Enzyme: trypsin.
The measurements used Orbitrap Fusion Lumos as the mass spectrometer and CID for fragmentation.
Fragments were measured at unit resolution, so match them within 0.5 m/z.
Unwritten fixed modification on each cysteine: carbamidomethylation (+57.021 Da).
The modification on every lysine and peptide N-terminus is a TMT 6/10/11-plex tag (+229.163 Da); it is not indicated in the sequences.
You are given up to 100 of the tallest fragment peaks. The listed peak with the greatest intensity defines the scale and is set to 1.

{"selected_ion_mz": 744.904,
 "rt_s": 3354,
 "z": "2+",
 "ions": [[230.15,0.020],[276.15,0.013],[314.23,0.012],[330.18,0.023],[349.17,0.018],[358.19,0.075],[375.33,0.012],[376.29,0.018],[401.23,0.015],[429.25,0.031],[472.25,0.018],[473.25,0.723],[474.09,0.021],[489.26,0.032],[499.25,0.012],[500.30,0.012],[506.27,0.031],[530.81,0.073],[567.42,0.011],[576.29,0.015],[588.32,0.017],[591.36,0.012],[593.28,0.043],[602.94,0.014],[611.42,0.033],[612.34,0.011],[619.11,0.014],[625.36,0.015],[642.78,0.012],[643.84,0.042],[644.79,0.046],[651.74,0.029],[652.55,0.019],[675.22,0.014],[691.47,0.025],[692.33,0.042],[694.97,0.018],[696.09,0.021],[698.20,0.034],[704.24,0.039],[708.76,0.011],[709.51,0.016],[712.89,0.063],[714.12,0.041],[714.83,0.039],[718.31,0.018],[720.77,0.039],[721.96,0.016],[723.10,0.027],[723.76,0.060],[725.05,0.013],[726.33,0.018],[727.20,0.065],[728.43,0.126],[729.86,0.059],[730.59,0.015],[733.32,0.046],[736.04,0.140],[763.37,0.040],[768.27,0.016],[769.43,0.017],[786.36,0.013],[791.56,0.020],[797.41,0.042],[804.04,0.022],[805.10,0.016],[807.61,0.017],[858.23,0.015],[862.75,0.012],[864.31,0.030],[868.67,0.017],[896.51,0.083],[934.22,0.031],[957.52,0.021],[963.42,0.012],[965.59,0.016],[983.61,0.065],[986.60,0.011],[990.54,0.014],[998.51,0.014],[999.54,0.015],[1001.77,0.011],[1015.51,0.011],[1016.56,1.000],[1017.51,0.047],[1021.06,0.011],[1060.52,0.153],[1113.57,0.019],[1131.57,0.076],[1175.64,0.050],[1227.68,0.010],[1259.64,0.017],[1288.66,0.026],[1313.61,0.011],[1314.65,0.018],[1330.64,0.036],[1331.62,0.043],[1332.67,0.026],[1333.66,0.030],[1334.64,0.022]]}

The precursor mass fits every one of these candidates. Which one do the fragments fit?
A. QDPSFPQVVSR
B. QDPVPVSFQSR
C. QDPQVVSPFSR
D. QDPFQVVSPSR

C
b and y ions that find a matching peak: 8 for A, 7 for B, 14 for C and 7 for D.

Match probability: 99%
Peak identities: y4 506.27, y5 593.28, y6 692.33, y9 1016.56, y10 1131.57, b1 358.19, b2 473.25, b5 797.41, b6 896.51, b7 983.61, y4-NH3 489.26, a1 330.18, p-H2O++ 736.04, b2 isotope 474.09, y9 isotope 1017.51